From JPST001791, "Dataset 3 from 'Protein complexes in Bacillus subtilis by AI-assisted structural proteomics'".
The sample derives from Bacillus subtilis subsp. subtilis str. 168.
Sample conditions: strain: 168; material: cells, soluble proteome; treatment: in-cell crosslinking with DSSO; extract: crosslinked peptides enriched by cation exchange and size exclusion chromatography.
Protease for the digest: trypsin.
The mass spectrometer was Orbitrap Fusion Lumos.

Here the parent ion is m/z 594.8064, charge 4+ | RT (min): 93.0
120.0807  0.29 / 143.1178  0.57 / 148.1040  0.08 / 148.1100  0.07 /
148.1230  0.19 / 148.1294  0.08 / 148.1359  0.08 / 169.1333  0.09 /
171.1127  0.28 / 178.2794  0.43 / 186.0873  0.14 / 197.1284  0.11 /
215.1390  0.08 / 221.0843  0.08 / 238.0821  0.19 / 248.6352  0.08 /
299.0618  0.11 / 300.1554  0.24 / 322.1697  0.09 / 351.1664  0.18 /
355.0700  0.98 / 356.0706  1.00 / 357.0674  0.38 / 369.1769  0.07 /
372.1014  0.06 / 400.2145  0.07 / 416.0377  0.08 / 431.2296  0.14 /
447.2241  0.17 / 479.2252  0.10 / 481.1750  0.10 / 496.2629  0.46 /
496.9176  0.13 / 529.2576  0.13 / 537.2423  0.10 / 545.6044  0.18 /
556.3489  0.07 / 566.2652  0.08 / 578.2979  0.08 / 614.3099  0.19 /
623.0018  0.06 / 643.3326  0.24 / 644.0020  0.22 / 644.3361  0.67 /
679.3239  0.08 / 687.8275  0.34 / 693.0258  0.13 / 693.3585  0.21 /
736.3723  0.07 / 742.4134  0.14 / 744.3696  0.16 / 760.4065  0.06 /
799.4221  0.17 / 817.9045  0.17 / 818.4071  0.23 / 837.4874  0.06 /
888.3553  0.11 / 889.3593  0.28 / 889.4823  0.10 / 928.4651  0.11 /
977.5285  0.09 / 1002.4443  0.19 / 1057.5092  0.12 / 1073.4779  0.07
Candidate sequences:
- GLEFPVVFLM[+15.9949]GLEEGVFPHSR	0.99
Modified residues: oxidation on M10
Elemental formula: C111H166N26O30S
Calculated mass: 2375.1984 Da
Share of listed intensity explained: 42%
Backbone bonds with an ion: 12 of 20
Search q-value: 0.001
Protein: ATP-dependent DNA helicase PcrA (pcrA, O34580)
Measured neutral mass: 2375.196 Da
Residues whose order the peaks leave open: G1-L2, P5-V7, G11-L12, G15-V16, P18-R21
What each peak is: F immonium at 120.0807, a2 at 143.1178, b2 at 171.1127, y4++ at 248.6352, b3 at 300.1554, y5++ at 322.1697, y7++ at 400.2145, internal LM[+15.9949]GL at 431.2296, b4 at 447.2241, y4 at 496.2629, y9++ at 529.2576, y14+++ at 545.6044, internal PVVFL at 556.3489, y11++ at 614.3099, y17+++ at 644.0020, y12++ at 687.8275, y18+++ at 693.0258, y18+++ isotope at 693.3585, b7 at 742.4134, y13++ at 744.3696, y7 at 799.4221, y14++ at 817.9045, y14++ isotope at 818.4071, b8 at 889.4823, y8 at 928.4651, y9 at 1057.5092